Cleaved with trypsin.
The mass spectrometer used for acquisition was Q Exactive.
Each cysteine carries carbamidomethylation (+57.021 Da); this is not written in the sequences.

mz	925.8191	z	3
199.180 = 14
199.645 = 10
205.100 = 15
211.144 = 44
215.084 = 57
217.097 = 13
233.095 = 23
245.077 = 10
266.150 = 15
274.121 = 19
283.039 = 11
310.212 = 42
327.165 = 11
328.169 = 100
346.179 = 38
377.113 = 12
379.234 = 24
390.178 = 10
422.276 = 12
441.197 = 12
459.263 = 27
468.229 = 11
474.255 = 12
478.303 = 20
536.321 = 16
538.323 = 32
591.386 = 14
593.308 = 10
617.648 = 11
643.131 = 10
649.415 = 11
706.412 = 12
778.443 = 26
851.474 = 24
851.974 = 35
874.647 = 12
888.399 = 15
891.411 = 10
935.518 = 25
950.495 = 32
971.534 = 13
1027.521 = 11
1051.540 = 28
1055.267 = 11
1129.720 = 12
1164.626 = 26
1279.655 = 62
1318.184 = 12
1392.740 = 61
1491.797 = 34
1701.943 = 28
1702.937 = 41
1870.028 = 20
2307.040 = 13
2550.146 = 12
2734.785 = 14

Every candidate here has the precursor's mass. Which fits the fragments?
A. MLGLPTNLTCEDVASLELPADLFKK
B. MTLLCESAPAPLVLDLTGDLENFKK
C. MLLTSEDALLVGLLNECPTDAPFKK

B = MTLLCESAPAPLVLDLTGDLENFKK. Matched b and y ion counts: 1 for A, 16 for B and 2 for C.

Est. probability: 99%
Labelled peaks:
205.100  a2
211.144  internal PL
215.084  b2-H2O
233.095  b2
266.150  internal PAP
274.121  internal LC
310.212  internal PLV
327.165  internal SAPA
328.169  b3-H2O
346.179  b3
377.113  internal CES
379.234  internal PAPL
422.276  y3
459.263  b4
478.303  internal PAPLV
536.321  y4
538.323  internal PLVLD
591.386  internal PAPLVL
778.443  y6
851.474  y15++
851.974  y15++ 13C
888.399  b8-H2O
935.518  y17++
950.495  y8
1051.540  y9
1164.626  y10
1279.655  y11
1392.740  y12
1491.797  y13
1701.943  y15
1702.937  y15 13C
1870.028  y17